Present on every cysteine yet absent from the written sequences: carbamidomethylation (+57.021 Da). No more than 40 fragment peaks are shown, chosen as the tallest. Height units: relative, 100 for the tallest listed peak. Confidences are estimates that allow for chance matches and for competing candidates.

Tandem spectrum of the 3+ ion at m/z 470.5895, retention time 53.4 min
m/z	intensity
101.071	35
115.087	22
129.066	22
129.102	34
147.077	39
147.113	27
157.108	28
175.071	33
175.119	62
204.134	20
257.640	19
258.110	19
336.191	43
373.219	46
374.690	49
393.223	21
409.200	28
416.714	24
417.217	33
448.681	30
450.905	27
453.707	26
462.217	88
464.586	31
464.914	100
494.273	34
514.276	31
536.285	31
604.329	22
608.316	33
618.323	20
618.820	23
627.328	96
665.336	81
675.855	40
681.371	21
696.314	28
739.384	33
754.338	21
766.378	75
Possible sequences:
1. RPGGFRPGAPGGQR | fairly confident, 90%
Formula: C60H96N24O16 | Monoisotopic mass: 1408.7436 Da | Residues whose order the peaks leave open: P2-R6, P7-A9, G11-Q13
Fragment ions:
101.071	35	immonium Q
115.087	22	unassigned
129.066	22	unassigned
129.102	34	unassigned
147.077	39	unassigned
147.113	27	unassigned
157.108	28	y1-H2O
175.071	33	unassigned
175.119	62	y1
204.134	20	unassigned
257.640	19	y5(2+)
258.110	19	unassigned
336.191	43	b6(2+)
373.219	46	unassigned
374.690	49	unassigned
393.223	21	unassigned
409.200	28	unassigned
416.714	24	unassigned
417.217	33	y4
448.681	30	unassigned
450.905	27	unassigned
453.707	26	unassigned
462.217	88	unassigned
464.586	31	precursor-H2O(3+)
464.914	100	precursor-NH3(3+)
494.273	34	unassigned
514.276	31	y5
536.285	31	unassigned
604.329	22	unassigned
608.316	33	unassigned
618.323	20	b13(2+)
618.820	23	y13-NH3(2+)
627.328	96	y13(2+)
665.336	81	unassigned
675.855	40	unassigned
681.371	21	unassigned
696.314	28	unassigned
739.384	33	y8
754.338	21	unassigned
766.378	75	unassigned

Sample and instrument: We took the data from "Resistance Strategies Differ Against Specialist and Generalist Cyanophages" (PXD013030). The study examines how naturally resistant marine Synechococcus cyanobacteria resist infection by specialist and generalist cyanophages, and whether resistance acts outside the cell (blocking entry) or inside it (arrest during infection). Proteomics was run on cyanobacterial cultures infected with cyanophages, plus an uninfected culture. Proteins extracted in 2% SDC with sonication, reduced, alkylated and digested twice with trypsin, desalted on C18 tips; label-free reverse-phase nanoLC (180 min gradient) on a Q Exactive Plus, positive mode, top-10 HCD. Recorded for this sample: organism: Synechococcus; treatment: cyanophage infection. The protein sample was treated with trypsin for digestion. The fragments were produced by HCD.